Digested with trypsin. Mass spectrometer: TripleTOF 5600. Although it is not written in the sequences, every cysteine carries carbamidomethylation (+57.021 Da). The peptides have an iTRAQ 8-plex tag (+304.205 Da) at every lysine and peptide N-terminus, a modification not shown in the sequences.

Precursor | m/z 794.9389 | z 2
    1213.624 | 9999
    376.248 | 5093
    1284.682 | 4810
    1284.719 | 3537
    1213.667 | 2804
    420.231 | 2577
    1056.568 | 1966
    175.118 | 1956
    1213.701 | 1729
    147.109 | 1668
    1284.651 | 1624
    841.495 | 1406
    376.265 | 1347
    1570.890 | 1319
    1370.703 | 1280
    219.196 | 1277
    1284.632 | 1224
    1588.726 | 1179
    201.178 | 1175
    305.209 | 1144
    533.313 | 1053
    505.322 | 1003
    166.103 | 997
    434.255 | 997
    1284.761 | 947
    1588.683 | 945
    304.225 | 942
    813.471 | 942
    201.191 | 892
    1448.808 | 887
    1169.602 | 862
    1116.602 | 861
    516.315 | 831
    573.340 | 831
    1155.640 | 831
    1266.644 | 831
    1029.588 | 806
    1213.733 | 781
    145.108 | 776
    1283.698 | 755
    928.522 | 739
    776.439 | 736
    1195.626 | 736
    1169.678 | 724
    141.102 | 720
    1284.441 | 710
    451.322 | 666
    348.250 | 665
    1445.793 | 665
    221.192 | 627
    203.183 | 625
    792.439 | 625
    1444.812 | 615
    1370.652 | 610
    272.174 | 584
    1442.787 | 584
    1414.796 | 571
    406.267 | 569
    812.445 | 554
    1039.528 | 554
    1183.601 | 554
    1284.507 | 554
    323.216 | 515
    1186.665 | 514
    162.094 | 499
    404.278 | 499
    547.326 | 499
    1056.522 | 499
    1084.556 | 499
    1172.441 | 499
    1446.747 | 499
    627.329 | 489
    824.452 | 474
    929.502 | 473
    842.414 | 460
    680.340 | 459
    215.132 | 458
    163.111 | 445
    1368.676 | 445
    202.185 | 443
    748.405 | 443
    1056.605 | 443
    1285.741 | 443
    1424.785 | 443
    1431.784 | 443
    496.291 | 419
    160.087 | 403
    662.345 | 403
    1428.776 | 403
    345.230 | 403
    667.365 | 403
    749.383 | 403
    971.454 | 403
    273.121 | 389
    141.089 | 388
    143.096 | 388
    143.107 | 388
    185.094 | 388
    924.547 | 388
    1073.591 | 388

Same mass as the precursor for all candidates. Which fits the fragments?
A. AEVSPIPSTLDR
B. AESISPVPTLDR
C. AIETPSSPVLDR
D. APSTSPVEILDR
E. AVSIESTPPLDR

Chosen: D (APSTSPVEILDR).

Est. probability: 90%
Fragment ions:
m/z 175.118: y1
m/z 273.121: y2-17
m/z 348.250: a1
m/z 376.248: b1
m/z 516.315: y4
m/z 667.365: int(PVEILD)
m/z 748.405: b5
m/z 824.452: y7-17
m/z 928.522: y8
m/z 1073.591: b8
m/z 1116.602: y10
m/z 1186.665: b9
m/z 1195.626: y11-18
m/z 1213.624: y11
m/z 1414.796: b11